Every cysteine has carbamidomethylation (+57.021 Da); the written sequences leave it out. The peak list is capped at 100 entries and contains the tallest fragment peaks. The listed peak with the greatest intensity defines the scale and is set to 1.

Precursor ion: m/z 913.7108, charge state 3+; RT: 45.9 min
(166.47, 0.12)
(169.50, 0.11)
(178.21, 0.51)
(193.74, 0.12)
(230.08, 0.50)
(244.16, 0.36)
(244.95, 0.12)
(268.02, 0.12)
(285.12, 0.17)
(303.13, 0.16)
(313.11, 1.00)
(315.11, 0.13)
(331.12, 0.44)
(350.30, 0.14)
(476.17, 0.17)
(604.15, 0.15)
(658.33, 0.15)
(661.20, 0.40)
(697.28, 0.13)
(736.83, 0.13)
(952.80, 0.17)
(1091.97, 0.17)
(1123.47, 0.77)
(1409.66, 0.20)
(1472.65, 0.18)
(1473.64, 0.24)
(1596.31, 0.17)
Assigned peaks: 244.16 (y2), 1472.65 (y12), 736.83 (y12 2+), 1123.47 (y19 2+), 230.08 (b2), 331.12 (b3), 313.11 (b3-H2O), 476.17 (b4-H2O), 303.13 (a3), 315.11 (int(PGC)), 661.20 (int(PGCACD)), 1473.64 (y12 isotope)
Best candidate: DNTYPGCACDIPSHM[+15.9949]YSFSFEPK
Confidence in the match: 0.60
Competing matches: none
Measured neutral mass: 2738.111 Da

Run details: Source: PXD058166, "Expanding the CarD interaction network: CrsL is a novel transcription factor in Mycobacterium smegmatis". Sample origin: Mycolicibacterium smegmatis. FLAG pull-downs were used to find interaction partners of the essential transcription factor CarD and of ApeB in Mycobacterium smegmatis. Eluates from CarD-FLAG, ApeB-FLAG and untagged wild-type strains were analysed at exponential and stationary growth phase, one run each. The sample: material: cells; genotype: wild type (untagged); time: stationary phase (24 h); medium: Middlebrook 7H9 with 0.2% glycerol and 0.05% Tween 80; extract: anti-FLAG immunoprecipitation eluate. Proteolysis was carried out with trypsin. Acquired on Orbitrap Fusion Lumos with HCD.